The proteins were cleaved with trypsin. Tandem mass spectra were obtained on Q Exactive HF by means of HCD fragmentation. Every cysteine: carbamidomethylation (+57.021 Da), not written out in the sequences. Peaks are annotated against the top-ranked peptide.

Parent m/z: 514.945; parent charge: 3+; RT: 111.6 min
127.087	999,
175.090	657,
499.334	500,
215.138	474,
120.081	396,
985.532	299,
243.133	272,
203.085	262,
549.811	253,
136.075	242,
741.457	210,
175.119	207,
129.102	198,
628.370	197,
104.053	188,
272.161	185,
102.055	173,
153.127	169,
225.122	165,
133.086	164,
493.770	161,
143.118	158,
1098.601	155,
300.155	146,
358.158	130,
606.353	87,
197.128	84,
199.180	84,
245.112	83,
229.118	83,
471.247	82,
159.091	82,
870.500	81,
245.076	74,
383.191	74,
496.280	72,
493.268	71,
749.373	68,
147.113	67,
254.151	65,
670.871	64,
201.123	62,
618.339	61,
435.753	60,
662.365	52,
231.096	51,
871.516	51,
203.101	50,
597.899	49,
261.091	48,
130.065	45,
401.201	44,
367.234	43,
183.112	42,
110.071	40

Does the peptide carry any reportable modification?
No, there is none to report.

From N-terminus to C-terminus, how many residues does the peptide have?
13 residues.

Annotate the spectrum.
175.12 → y1 +R
499.33 → y4 +PVK
628.37 → y5 +E
741.46 → y6 +L
870.50 → y7 +E
435.75 → y7^2+
985.53 → y8 +D
493.27 → y8^2+
1098.60 → y9 +I
549.81 → y9^2+
606.35 → y10^2+ +I
670.87 → y11^2+ +E
203.09 → b2 +AM
662.37 → y11-17^2+
175.09 → a2
358.16 → IDE internal
471.25 → EIID internal
102.06 → imm. E
104.05 → imm. M

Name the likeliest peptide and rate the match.
AMEIIDELEPVKR
Confidence: very strong

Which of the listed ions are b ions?
b2.

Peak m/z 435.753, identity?
m/z 435.753 is y7^2+: the last 7 residues (ELEPVKR), charge 2+.